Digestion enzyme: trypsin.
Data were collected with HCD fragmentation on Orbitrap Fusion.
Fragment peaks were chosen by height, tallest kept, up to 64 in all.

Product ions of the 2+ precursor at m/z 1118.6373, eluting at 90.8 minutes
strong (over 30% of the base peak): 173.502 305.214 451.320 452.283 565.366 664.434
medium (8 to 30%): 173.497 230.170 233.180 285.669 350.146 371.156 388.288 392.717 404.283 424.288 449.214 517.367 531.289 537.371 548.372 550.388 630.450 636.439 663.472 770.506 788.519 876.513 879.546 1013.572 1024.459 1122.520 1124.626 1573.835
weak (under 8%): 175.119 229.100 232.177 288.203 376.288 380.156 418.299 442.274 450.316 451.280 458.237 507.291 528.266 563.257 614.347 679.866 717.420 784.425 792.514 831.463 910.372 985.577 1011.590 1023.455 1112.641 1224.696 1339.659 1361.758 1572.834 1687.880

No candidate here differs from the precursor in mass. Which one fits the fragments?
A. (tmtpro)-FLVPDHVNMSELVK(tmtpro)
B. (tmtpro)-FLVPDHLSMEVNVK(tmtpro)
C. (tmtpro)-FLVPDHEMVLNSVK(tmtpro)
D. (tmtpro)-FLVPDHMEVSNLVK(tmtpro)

A.

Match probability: 0.99
Peak labels: 565.366 is b(2) | 452.283 is b(1) | 664.434 is b(3) | 451.320 is y(1) | 305.214 is tag ion | 550.388 is y(2) | 424.288 is a(1) | 636.439 is a(3) | 876.513 is b(5) | 537.371 is a(2) | 663.472 is y(3) | 350.146 is internal-PDH | 1124.626 is y(7) | 449.214 is internal-VPDH | 879.546 is y(5) | 1013.572 is b(6) | 563.257 is internal-PDHVN | 792.514 is y(4) | 1572.834 is y(11) | 1112.641 is b(7) | 985.577 is a(6)